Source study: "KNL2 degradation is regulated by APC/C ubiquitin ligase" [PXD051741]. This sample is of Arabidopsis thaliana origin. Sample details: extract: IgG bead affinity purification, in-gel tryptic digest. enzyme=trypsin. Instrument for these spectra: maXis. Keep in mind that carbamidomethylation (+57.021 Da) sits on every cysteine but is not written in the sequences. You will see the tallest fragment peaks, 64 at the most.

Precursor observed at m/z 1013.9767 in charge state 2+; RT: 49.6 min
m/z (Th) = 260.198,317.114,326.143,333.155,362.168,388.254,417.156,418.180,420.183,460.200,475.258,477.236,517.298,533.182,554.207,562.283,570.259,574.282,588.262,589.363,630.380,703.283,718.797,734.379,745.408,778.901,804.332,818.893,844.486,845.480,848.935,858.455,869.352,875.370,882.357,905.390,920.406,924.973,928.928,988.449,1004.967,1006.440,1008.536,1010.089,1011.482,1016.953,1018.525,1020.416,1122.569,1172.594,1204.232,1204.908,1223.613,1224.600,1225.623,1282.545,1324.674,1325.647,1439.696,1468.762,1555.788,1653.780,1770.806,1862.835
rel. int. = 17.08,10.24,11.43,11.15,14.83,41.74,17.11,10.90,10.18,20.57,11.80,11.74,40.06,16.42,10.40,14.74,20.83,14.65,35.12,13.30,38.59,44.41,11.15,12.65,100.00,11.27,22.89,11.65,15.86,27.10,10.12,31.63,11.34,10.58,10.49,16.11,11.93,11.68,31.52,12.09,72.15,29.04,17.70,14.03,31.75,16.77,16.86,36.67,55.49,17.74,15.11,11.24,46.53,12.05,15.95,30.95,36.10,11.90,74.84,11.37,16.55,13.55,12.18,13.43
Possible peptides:
* AVSDSQDTTDYVDLEQLK, 0.99
Chemical formula: C85H135N21O36
Calculated monoisotopic mass: 2025.9379 Da
Explained intensity: 58%
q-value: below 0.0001
Observed mass: 2025.939 Da
Labelled peaks: y2 = 260.198, y3 = 388.254, b5 = 460.200, y4 = 517.298, b6-H2O = 570.259, b6 = 588.262, y5 = 630.380, b7 = 703.283, y6 = 745.408, b8 = 804.332, y14-H2O(2+) = 818.893, y7 = 844.486, b9 = 905.390, y16-NH3(2+) = 920.406, y16(2+) = 928.928, prec-H2O(2+) = 1004.967, b10 = 1020.416, y9 = 1122.569, y10 = 1223.613, b12 = 1282.545, y11 = 1324.674, y12 = 1439.696, b17-H2O = 1862.835